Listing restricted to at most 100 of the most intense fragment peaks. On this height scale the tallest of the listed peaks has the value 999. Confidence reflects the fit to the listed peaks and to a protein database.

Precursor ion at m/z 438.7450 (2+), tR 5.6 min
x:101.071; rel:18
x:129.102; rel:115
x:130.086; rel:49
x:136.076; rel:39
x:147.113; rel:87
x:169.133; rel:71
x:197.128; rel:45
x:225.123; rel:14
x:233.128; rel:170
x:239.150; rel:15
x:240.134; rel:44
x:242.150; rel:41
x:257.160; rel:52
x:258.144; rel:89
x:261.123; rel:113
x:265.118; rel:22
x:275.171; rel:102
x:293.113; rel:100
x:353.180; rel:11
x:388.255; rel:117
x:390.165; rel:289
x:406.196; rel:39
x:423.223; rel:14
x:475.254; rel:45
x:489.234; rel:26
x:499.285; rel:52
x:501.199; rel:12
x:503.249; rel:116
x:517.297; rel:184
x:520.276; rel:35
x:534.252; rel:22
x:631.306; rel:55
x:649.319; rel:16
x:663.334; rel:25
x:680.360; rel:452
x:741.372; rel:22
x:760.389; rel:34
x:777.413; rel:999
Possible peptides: {"VPYEIQK": 0.50, "VPYELQK": 0.50}
I/L variants: identical fragment masses.
Measured neutral mass: 875.475 Da
Fragment annotation (best match): 777.413 is y6+; 680.360 is y5+; 390.165 is PYE internal; 517.297 is y4+; 233.128 is PY-CO internal; 388.255 is y3+; 503.249 is PYEI internal; 129.102 is y1-H2O+; 261.123 is PY internal; 275.171 is y2+; 293.113 is YE internal; 258.144 is y2-NH3+; 147.113 is y1+; 169.133 is a2+; 631.306 is PYEIQ internal; 257.160 is y2-H2O+; 499.285 is y4-H2O+; 130.086 is y1-NH3+; 197.128 is b2+; 242.150 is IQ internal; 136.076 is Imm-Y; 406.196 is YEI internal; 760.389 is y6-NH3+; 489.234 is b4+; 663.334 is y5-NH3+; 265.118 is YE-CO internal; 534.252 is YEIQ internal; 101.071 is Imm-Q

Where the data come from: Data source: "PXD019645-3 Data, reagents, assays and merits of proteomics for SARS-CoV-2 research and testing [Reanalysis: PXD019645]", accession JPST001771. Experimental condition: material: cells. The proteins underwent trypsin digestion. Instrument = Orbitrap Fusion Lumos.